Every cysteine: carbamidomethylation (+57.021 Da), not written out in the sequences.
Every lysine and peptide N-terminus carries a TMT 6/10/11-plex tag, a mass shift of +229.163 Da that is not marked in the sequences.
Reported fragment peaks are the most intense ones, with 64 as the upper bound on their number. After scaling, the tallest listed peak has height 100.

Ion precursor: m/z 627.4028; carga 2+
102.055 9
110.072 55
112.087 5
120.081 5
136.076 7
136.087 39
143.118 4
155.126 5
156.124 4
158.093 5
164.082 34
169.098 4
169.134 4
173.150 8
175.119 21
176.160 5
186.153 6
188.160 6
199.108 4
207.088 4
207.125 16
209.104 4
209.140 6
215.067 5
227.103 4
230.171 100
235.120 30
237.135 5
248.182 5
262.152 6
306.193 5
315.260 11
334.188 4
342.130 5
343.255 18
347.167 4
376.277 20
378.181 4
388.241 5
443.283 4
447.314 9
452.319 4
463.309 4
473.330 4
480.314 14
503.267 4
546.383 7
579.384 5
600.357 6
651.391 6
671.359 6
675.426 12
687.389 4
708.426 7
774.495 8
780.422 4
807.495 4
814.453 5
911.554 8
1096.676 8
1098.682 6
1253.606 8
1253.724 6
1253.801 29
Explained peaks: [(376.277, "y1"), (447.314, "y2"), (546.383, "y3"), (675.426, "y4"), (774.495, "y5"), (911.554, "y6"), (343.255, "b1"), (480.314, "b2"), (579.384, "b3"), (708.426, "b4"), (807.495, "b5"), (315.260, "a1"), (452.319, "a2"), (1253.801, "parent"), (102.055, "immonium E"), (110.072, "immonium H"), (230.171, "tag ion")]
Candidate sequences:
1) LHVEVAK, near certain
Molecular formula: C52[13C]8H102N12[15N]2O14 | Calculated mass: 1252.7909 Da | Error: +0.1 ppm | Explained intensity: 48% | Source protein: 17S U2 SnRNP complex component HTATSF1 (HTATSF1, O43719) | Residues: 211-217 | Species: Homo sapiens | Residues the ladder does not order: none

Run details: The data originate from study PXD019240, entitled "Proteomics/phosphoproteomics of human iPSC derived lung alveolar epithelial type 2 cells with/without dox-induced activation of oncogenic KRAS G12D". The sample originates from Homo sapiens. Conditions of this sample: strain: iPSC line with NKX2-1 GFP and SFTPC tdTomato reporters; material: iPSC-derived alveolar epithelial type 2 cells; genotype: doxycycline-inducible KRAS G12D in AAVS1; extract: whole proteome; tmt mix: doxycycline vs vehicle. Proteolysis was carried out with trypsin. The instrument was Q Exactive HF-X. Fragment m/z values are singly charged equivalents where a charge could be assigned, and as recorded otherwise.